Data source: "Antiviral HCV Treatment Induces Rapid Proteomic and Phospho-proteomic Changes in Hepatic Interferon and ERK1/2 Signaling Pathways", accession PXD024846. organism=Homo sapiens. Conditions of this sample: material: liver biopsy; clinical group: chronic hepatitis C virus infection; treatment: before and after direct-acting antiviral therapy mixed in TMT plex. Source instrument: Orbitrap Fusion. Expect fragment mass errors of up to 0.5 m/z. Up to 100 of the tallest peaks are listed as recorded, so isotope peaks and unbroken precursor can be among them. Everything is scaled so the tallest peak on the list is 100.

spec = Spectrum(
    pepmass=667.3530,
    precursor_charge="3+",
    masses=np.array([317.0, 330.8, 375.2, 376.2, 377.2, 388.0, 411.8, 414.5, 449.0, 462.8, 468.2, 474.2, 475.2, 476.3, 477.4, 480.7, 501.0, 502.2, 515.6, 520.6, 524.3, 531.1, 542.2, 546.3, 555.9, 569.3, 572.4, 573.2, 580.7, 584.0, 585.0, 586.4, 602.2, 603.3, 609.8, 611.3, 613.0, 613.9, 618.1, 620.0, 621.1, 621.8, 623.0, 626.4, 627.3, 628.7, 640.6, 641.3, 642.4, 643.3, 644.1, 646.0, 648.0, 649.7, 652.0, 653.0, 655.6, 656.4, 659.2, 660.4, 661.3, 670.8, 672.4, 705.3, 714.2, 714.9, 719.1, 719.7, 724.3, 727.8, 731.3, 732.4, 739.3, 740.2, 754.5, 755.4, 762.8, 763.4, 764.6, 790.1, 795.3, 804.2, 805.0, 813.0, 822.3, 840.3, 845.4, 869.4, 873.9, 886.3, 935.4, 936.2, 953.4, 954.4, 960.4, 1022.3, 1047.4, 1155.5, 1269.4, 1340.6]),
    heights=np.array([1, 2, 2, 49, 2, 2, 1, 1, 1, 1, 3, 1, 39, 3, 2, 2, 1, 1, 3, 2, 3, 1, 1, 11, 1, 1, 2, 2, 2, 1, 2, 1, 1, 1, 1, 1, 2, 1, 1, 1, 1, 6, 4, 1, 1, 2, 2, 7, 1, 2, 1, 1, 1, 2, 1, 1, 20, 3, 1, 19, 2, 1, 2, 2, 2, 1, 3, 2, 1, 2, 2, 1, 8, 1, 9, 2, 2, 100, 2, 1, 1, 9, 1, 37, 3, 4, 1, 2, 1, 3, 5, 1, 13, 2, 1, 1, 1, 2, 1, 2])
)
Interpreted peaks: [(376.2, "y1"), (475.2, "y2"), (546.3, "y3"), (660.4, "y4"), (480.7, "y7²⁺"), (524.3, "y8²⁺"), (580.7, "y9²⁺"), (739.3, "b4"), (840.3, "b5"), (953.4, "b6"), (1155.5, "b8"), (727.8, "b11²⁺"), (763.4, "b12²⁺"), (813.0, "b13²⁺"), (643.3, "y4-NH3"), (641.3, "b4-H3PO4"), (822.3, "b5-H2O"), (935.4, "b6-H2O"), (621.8, "b10-H3PO4²⁺"), (754.5, "b12-H2O²⁺"), (804.2, "b13-H2O²⁺ or b13-NH3²⁺"), (377.2, "y1 iso1"), (476.3, "y2 iso1"), (644.1, "y4-NH3 iso1"), (661.3, "y4 iso1"), (740.2, "b4 iso1"), (936.2, "b6-H2O iso1"), (954.4, "b6 iso1")]
Proposed peptide: (+229.16)-T(+79.97)QTVTISDNANAVK(+229.16) [tentative, 50%] or (+229.16)-TQT(+79.97)VTISDNANAVK(+229.16) [tentative, 45%]
From protein: Protein 4.1 (EPB41, P11171)
Species: Homo sapiens